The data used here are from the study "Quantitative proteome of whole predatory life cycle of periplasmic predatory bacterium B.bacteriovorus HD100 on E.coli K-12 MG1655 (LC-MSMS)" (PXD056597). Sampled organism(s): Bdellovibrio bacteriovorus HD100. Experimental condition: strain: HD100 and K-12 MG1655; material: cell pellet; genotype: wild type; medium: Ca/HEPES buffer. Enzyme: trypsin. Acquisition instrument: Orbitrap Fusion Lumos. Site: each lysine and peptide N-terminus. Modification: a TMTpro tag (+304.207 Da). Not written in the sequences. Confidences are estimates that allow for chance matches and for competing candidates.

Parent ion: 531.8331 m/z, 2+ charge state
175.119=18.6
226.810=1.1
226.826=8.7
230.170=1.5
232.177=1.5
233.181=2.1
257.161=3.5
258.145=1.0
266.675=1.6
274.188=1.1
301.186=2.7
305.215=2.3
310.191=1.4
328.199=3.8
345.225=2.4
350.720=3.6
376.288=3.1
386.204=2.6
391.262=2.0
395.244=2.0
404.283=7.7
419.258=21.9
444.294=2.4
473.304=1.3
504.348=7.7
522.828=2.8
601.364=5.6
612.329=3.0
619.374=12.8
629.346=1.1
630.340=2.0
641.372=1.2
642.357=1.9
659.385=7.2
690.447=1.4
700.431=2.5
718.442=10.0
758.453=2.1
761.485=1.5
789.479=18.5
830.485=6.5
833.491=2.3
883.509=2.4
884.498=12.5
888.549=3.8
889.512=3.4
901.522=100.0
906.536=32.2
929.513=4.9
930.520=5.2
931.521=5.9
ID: VQSVAVR - very high, 99%
Modifications: only the fixed ones | Theoretical neutral mass: 1061.6518 Da | Explained intensity: 35% | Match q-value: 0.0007 | Protein's organism: Bdellovibrio bacteriovorus
Explained peaks: 175.119 -> y(1); 274.188 -> y(2); 345.225 -> y(3); 444.294 -> y(4); 659.385 -> y(6); 404.283 -> b(1); 619.374 -> b(3); 718.442 -> b(4); 789.479 -> b(5); 888.549 -> b(6); 257.161 -> y(2)-NH3; 328.199 -> y(3)-NH3; 641.372 -> y(6)-H2O; 642.357 -> y(6)-NH3; 601.364 -> b(3)-H2O; 700.431 -> b(4)-H2O; 376.288 -> a(1); 504.348 -> a(2); 690.447 -> a(4); 761.485 -> a(5); 522.828 -> parent-H2O(2+); 258.145 -> internal-SVA; 386.204 -> internal-QSVA; 305.215 -> tag ion